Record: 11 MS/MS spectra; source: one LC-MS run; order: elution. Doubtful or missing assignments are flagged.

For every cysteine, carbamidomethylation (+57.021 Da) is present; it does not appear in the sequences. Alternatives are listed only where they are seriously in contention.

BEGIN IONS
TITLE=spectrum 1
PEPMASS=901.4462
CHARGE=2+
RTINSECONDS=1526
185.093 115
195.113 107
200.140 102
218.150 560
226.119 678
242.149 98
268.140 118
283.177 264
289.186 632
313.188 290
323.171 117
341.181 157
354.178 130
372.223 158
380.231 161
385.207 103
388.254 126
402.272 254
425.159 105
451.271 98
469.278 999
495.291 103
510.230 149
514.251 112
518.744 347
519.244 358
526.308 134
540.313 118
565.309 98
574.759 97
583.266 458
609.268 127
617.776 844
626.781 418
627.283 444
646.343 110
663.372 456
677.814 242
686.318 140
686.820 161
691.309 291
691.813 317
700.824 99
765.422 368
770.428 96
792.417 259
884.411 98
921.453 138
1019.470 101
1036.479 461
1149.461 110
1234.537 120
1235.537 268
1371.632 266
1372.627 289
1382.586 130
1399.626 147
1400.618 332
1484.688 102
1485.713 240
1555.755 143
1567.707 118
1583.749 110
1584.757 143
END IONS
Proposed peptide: QRLQHEEDESFIAAK via the M+1 peak, 99%
Marked peaks: {"617.78": "b10-H2O(2+)", "289.19": "y3", "218.15": "y2", "1036.48": "b8", "583.27": "b9(2+)", "663.37": "b5", "627.28": "b10(2+) isotope", "626.78": "b10(2+)", "765.42": "y7", "519.24": "b8(2+) isotope", "518.74": "b8(2+)", "1400.62": "b11 isotope", "691.81": "b11-NH3(2+)", "691.31": "b11-H2O(2+)", "1372.63": "a11 isotope", "1235.54": "b10-NH3", "1371.63": "a11", "792.42": "b6", "402.27": "y4", "510.23": "b8-NH3(2+)", "1399.63": "b11", "1555.76": "a13", "1584.76": "b13 isotope", "921.45": "b7", "526.31": "b4", "1382.59": "b11-NH3", "1234.54": "b10-H2O", "268.14": "b2-NH3", "646.34": "b5-NH3", "1583.75": "b13", "200.14": "y2-H2O", "242.15": "int(LQ)", "574.76": "b9-NH3(2+)"}

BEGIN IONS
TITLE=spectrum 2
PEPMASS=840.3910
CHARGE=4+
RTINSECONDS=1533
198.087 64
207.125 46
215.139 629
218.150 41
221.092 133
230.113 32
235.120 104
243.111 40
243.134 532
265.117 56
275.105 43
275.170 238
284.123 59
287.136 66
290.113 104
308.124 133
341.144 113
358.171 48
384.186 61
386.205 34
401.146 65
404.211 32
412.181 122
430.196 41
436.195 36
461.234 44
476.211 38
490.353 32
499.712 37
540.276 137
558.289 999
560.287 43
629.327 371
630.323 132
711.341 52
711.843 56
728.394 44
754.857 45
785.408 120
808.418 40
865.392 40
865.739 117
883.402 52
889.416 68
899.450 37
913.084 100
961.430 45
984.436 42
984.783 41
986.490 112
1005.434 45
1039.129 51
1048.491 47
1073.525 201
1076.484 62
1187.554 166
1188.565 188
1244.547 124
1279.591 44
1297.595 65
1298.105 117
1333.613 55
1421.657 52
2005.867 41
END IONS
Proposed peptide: IEYGSAAAGGAEEGRQEATSPHNSSNGVAPGEGAK via the M+2 peak, 95%
Marked peaks: {"558.29": "y6", "215.14": "a2", "243.13": "b2", "629.33": "y7", "275.17": "y3", "1073.53": "y12", "1188.57": "y13 isotope", "1187.55": "y13", "540.28": "y6-H2O", "221.09": "int(YG)", "308.12": "int(YGS)", "412.18": "int(PGEGA)", "785.41": "y9", "1298.11": "y27(2+) isotope", "341.14": "int(PGEG)", "986.49": "y11", "235.12": "int(PH)", "290.11": "int(YGS-H2O)", "287.14": "int(GSAA)", "1297.60": "y27(2+)", "1076.48": "b22-H2O(2+)", "284.12": "int(PGE)", "711.84": "y15(2+) isotope", "1421.66": "y15", "711.34": "y15(2+)", "358.17": "int(SNGV)", "207.13": "int(PH-CO)", "754.86": "y16(2+)", "461.23": "y5", "728.39": "y8", "984.44": "y32(3+)", "218.15": "y2", "865.39": "y27(3+)", "899.45": "y10", "436.20": "int(SPHN)", "386.21": "y4-H2O", "404.21": "y4", "230.11": "int(SAA)"}

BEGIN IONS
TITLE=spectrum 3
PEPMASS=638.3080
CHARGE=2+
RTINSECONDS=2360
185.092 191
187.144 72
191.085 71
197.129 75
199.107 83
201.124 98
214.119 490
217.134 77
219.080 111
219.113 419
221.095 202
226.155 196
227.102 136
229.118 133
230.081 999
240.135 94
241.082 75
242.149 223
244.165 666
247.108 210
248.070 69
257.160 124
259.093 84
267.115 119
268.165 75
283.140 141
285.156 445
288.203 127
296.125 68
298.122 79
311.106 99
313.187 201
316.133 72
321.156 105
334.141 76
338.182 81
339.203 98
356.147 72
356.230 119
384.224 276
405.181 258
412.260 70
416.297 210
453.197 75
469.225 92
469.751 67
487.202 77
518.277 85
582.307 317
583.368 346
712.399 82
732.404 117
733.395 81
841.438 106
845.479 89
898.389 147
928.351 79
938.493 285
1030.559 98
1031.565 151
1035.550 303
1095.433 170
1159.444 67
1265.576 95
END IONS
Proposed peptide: AAAAVVEEEPSMA via the M+1 peak, 60%
Marked peaks: {"214.12": "b3", "285.16": "b4", "384.22": "b5", "405.18": "y4", "221.10": "y2", "257.16": "a4", "356.23": "a5"}

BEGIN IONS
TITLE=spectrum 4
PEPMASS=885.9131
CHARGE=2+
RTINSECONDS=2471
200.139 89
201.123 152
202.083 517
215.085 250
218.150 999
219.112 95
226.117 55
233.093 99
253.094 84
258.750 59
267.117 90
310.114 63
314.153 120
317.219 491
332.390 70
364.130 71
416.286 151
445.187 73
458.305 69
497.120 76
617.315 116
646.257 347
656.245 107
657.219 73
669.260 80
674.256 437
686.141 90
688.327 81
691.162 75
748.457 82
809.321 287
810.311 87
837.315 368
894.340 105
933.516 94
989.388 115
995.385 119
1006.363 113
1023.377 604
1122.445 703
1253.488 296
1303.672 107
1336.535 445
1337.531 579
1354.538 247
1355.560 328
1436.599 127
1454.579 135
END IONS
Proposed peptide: SNYGDHYGEVMTVVAK via the M+1 peak, 99%
Marked peaks: {"218.15": "y2", "1122.45": "b10", "1023.38": "b9", "1337.53": "b12-H2O isotope", "202.08": "b2", "317.22": "y3", "1336.54": "b12-H2O", "674.26": "b6", "837.32": "b7", "646.26": "a6", "1253.49": "b11", "809.32": "a7", "215.09": "int(MT-H2O)", "1354.54": "b12", "201.12": "y2-NH3", "416.29": "y4", "1436.60": "b13-NH3", "995.39": "a9", "617.32": "y11(2+)", "1006.36": "b9-NH3", "656.25": "b6-H2O", "894.34": "b8", "233.09": "int(MT)", "933.52": "y9", "200.14": "y2-H2O", "253.09": "int(DH)", "669.26": "b12-NH3(2+)", "657.22": "b6-NH3", "310.11": "int(GDH)"}

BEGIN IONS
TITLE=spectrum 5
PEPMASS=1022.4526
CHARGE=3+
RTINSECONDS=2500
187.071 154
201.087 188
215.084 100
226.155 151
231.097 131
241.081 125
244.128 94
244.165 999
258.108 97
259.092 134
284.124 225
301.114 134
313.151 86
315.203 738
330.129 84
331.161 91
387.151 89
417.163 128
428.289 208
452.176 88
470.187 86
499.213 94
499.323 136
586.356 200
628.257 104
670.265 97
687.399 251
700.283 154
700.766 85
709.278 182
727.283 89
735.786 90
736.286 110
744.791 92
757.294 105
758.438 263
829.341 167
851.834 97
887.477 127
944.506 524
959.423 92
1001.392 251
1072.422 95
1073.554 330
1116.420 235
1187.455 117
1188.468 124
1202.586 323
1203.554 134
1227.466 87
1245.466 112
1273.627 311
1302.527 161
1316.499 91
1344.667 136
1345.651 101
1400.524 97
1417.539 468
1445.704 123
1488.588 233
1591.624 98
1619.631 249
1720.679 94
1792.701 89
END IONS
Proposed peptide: ATEDGDEENRANDAMTAAEEGEATSAIAPK via the M+1 peak, 99%
Marked peaks: {"244.17": "y2", "315.20": "y3", "944.51": "y10", "1417.54": "b13", "1073.55": "y11", "1202.59": "y12", "1273.63": "y13", "758.44": "y8", "687.40": "y7", "1619.63": "b15", "1488.59": "b14", "284.12": "b3-H2O", "428.29": "y4", "586.36": "y6", "201.09": "int(AE)", "709.28": "b13(2+)", "1302.53": "b12", "187.07": "int(DA)", "700.28": "b13-H2O(2+)", "226.16": "y2-H2O", "1344.67": "y14", "499.32": "y5", "259.09": "int(EE)", "301.11": "int(AND)", "231.10": "int(TE)", "417.16": "b4", "887.48": "y9", "241.08": "int(EE-H2O)", "1188.47": "b11", "1445.70": "y15", "736.29": "b14-NH3(2+)", "1591.62": "a15", "1400.52": "b13-NH3", "258.11": "int(GEA)", "851.83": "b16-H2O(2+)", "244.13": "int(TAA)", "1720.68": "b16", "744.79": "b14(2+)", "331.16": "int(ATSA)", "735.79": "b14-H2O(2+)", "387.15": "int(AEEG)", "700.77": "b13-NH3(2+)", "330.13": "int(AEE)"}

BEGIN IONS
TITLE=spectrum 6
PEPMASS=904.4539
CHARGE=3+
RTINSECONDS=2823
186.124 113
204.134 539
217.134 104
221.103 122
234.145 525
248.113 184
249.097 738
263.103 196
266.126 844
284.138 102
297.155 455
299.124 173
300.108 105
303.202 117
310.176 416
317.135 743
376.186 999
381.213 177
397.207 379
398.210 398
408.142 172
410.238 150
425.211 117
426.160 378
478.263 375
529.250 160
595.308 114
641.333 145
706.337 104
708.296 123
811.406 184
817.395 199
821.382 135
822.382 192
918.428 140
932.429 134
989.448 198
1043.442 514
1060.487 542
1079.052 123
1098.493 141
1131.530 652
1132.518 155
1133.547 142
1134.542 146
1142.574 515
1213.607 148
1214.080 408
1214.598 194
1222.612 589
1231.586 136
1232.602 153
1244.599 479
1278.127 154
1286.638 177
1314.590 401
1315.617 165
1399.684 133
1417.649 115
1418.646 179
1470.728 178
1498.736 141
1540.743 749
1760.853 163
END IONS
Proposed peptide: HQCPGLRVPFVGETTYRDEYVGK via the M+3 peak, 90%
Marked peaks: {"266.13": "b2", "249.10": "b2-NH3", "204.13": "y2", "1244.60": "b21-NH3(2+)", "426.16": "b3", "248.11": "b2-H2O", "1418.65": "y12 isotope", "408.14": "b3-H2O", "1760.85": "y15", "1213.61": "y10-H2O", "1498.74": "y13-H2O", "1231.59": "y10", "303.20": "y3", "425.21": "b7(2+)", "1417.65": "y12", "595.31": "y5", "186.12": "y2-H2O"}

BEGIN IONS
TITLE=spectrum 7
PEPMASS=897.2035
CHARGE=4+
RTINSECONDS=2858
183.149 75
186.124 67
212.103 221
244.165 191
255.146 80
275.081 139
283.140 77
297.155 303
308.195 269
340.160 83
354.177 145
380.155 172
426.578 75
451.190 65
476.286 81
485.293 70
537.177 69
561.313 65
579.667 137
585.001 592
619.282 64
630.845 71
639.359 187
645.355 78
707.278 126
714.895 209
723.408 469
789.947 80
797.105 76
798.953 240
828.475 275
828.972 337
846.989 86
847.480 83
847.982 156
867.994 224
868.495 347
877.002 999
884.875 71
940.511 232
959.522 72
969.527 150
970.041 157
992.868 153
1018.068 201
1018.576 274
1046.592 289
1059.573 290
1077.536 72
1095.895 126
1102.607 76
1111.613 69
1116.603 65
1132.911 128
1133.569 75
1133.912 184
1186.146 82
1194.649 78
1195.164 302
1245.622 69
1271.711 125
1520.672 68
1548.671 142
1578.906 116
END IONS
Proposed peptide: ADGGCFVQSCLPAQGPGGAPPLPAPQTAPAARPGRR via the M+3 peak, 85%
Marked peaks: {"877.00": "y17(2+)", "585.00": "y17(3+)", "723.41": "y14(2+)", "868.50": "y17-NH3(2+)", "828.97": "y16(2+) isotope", "297.16": "int(PAQ)", "1046.59": "y22(2+)", "828.48": "y16(2+)", "1018.58": "y21(2+) isotope", "308.20": "int(PPL)", "867.99": "y17-H2O(2+)", "212.10": "int(GPG)", "714.90": "y14-NH3(2+)", "1018.07": "y21(2+)", "639.36": "y12(2+)", "969.53": "y20(2+)", "354.18": "int(PAQG)", "1548.67": "b15", "275.08": "int(GGC)", "1132.91": "y34(3+)", "707.28": "b7", "340.16": "int(QGPG)", "1186.15": "y25-NH3(2+)", "476.29": "y9(2+)", "1194.65": "y25(2+)", "283.14": "int(QGP)", "426.58": "y12(3+)", "959.52": "y29(3+)", "630.85": "y12-NH3(2+)", "485.29": "y4"}

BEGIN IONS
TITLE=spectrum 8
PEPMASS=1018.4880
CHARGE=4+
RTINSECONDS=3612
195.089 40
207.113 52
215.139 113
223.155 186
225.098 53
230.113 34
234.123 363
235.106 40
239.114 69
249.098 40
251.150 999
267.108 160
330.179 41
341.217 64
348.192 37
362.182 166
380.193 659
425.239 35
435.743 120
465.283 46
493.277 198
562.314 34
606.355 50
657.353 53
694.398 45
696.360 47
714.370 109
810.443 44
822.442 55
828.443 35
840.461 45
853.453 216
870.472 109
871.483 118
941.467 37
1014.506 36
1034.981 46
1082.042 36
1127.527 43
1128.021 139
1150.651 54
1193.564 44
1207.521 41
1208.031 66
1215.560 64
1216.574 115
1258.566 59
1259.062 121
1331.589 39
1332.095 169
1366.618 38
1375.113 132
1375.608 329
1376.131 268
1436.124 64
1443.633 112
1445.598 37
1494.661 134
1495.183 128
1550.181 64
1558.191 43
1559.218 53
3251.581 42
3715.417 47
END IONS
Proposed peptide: LHEILSFIQTHSFTCGESTSACYEATQVPAEELRR via the M+3 peak, 45% / LHEILSFIQTHSFTCGESTSACYEATQ(deam)VPAEELRR via the M+2 peak, 45%
Marked peaks, taking the likeliest candidate: {"251.15": "b2", "380.19": "b3", "1375.61": "y24(2+) isotope", "853.45": "y7-NH3", "493.28": "b4", "223.16": "a2", "1332.10": "y23(2+) isotope", "362.18": "b3-H2O", "267.11": "int(HE)", "1128.02": "y20(2+) isotope", "1375.11": "y24(2+)", "435.74": "y7(2+)", "871.48": "y7 isotope", "1443.63": "y25(2+)", "870.47": "y7", "239.11": "int(TH)", "1208.03": "y21(2+) isotope", "1550.18": "b27(2+)", "822.44": "b7-H2O", "225.10": "int(HS)", "207.11": "int(SF-CO)", "606.36": "b5", "465.28": "a4", "840.46": "b7", "1558.19": "y27(2+)", "1127.53": "y20(2+)", "1207.52": "y21(2+)", "330.18": "int(LSF-H2O)", "249.10": "int(HE-H2O)", "235.11": "int(SF)", "1331.59": "y23(2+)", "1366.62": "y24-NH3(2+)", "348.19": "int(LSF)", "230.11": "int(QT)"}

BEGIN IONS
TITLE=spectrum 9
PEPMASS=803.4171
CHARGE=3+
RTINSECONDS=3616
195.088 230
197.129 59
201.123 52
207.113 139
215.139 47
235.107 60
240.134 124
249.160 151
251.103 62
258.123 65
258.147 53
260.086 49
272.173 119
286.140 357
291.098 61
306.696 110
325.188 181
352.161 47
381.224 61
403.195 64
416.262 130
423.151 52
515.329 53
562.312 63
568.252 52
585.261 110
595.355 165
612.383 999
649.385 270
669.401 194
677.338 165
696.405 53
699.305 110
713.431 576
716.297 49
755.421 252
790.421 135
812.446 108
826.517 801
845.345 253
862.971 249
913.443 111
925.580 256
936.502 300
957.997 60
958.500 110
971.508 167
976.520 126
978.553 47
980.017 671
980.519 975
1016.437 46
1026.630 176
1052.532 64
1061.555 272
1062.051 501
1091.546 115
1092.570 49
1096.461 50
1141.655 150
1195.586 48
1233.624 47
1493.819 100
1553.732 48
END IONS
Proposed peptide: GDLYSFTNPDRDTVITPVQLR via the M+1 peak, 99%
Marked peaks: {"612.38": "y5", "980.52": "y17(2+) isotope", "826.52": "y7", "980.02": "y17(2+)", "713.43": "y6", "1062.05": "y18(2+) isotope", "286.14": "b3", "936.50": "y16(2+)", "1061.56": "y18(2+)", "649.39": "y11(2+)", "925.58": "y8", "755.42": "y13(2+)", "862.97": "y15(2+)", "325.19": "int(PVQ)", "1026.63": "y9", "971.51": "y17-NH3(2+)", "595.36": "y5-NH3", "1141.66": "y10", "207.11": "int(SF-CO)", "416.26": "y3", "585.26": "int(PDRDT)", "306.70": "y5(2+)", "812.45": "y14(2+)", "1052.53": "y18-H2O(2+)", "251.10": "int(YS)", "235.11": "int(SF)", "197.13": "int(PV)", "696.41": "y6-NH3", "258.15": "a3", "515.33": "y4", "201.12": "int(TV)", "215.14": "int(IT)"}

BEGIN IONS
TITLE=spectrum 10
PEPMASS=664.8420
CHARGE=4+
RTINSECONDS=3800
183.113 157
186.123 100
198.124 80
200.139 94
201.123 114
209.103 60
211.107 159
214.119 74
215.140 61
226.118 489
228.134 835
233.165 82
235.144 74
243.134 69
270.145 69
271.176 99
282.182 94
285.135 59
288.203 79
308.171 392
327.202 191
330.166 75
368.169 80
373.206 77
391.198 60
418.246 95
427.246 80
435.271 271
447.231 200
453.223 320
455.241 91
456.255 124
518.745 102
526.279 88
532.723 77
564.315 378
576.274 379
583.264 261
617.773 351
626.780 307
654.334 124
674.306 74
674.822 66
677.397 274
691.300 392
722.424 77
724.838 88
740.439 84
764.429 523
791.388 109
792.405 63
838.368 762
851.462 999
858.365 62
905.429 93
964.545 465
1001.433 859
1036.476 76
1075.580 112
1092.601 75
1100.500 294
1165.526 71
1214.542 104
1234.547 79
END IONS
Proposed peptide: VAHFAQHNMESLTPQLSSLEFLR via the M+1 peak, 99%
Marked peaks: {"851.46": "y7", "764.43": "y6", "226.12": "int(PQ)", "964.55": "y8", "308.17": "b3", "564.32": "y4", "617.77": "b11-H2O(2+)", "453.22": "b8(2+)", "626.78": "b11(2+)", "677.40": "y5", "435.27": "y3", "583.26": "b10(2+)", "183.11": "int(SL-H2O)", "654.33": "b6", "201.12": "int(SL)", "1075.58": "y9-NH3", "791.39": "b7", "518.75": "b9(2+)", "271.18": "y2-NH3", "418.25": "y3-NH3", "905.43": "b8", "455.24": "b4", "526.28": "b5", "724.84": "b13-H2O(2+)", "427.25": "a4", "198.12": "int(PQ-CO)", "288.20": "y2", "1234.55": "b11-H2O", "1036.48": "b9", "1092.60": "y9", "330.17": "int(ESL)", "1165.53": "b10", "243.13": "int(LE)", "215.14": "int(LT)", "209.10": "int(AH)", "285.14": "int(HF)"}

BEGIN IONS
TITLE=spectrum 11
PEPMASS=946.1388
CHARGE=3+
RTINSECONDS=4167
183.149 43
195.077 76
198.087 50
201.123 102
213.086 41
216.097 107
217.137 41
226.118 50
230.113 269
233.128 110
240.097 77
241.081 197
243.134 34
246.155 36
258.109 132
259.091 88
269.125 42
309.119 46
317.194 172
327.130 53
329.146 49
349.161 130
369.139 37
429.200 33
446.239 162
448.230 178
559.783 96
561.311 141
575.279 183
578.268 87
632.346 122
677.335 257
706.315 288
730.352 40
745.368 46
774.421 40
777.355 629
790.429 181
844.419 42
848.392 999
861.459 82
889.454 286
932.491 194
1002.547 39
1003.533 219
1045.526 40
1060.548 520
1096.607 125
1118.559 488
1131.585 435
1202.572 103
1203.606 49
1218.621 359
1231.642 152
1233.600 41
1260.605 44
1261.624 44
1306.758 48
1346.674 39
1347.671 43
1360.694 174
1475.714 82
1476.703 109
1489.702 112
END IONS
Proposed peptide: TQPNHVIAAADIEEQSALVAAMEEAAR via the M+1 peak, 99%
Marked peaks: {"848.39": "y8", "777.36": "y7", "1060.55": "y10", "1118.56": "b11", "1131.59": "y11", "1218.62": "y12", "706.32": "y6", "230.11": "b2", "677.34": "b6", "1003.53": "b10", "241.08": "int(EE-H2O)", "932.49": "b9", "575.28": "y5", "790.43": "b7", "448.23": "int(PNHV)", "1360.69": "b13", "317.19": "y3", "446.24": "y4", "1231.64": "b12", "561.31": "int(PNHVI)", "258.11": "int(EQ)", "349.16": "int(PNH)", "216.10": "int(QS)", "559.78": "b11(2+)", "259.09": "int(EE)", "578.27": "b5", "1475.71": "y14", "861.46": "b8", "240.10": "int(EQ-H2O)", "226.12": "int(QP)", "198.09": "int(QS-H2O)", "329.15": "int(AAAD)", "745.37": "b14(2+)", "1347.67": "y13 isotope", "213.09": "b2-NH3", "1346.67": "y13", "246.16": "y2", "243.13": "int(IE)", "429.20": "int(ADIE)"}

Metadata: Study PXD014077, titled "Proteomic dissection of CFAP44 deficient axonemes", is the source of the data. The sample was taken from Leishmania mexicana MHOM/GT/2001/U1103. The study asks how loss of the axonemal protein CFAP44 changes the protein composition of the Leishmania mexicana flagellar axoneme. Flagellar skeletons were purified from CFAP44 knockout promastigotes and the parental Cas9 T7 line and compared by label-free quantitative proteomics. Experimental condition: strain: MHOM/GT/2001/U1103 Cas9 T7; material: flagellar skeletons (axonemes) of promastigotes; genotype: parental (Cas9 T7); extract: detergent- and salt-insoluble flagellar skeleton fraction. Cleavage enzyme: trypsin. The instrument in this experiment was Q Exactive; ions were fragmented by HCD.